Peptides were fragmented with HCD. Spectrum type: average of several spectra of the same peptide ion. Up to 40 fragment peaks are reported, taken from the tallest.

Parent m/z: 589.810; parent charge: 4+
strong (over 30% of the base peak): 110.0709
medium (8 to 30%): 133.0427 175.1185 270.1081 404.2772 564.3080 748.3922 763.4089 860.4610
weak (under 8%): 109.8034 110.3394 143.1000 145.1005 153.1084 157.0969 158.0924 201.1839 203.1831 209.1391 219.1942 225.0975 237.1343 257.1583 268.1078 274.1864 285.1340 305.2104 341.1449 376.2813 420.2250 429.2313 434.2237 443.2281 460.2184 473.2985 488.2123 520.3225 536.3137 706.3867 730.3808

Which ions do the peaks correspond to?
175.12 = y1 +R, 274.19 = y2 +V, 520.32 = y4 +FV, 706.39 = y6 +DA, 763.41 = y7 +G, 860.46 = y8 +P, 404.28 = b1 +(itraq8)-V, 564.31 = b2 +C(cam), 748.39 = b4 +PS, 443.23 = b5^2 +H, 158.09 = y1-NH3, 257.16 = y2-NH3, 730.38 = b4-H2O, 434.22 = b5-H2O^2, 376.28 = a1, 536.31 = a2, 209.14 = int(HV-CO), 225.10 = int(SH), 237.13 = int(HV), 270.11 = int(PGD), 285.13 = int(FH), 341.14 = int(PGDA), 488.21 = int(PGDAF), 110.07 = Imm-H, 133.04 = Imm-C(cam), 305.21 = tag ion

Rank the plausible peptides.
{"(itraq8)-VC(cam)PSHVLDFHPGDAFVVR": "confident"}

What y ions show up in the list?
y1, y2, y4, y6, y7 and y8.

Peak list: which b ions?
b1, b2, b4 and b5.

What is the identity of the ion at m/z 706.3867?
The signal at m/z 706.3867 is annotated y6: the last 6 residues (DAFVVR), charge 1+.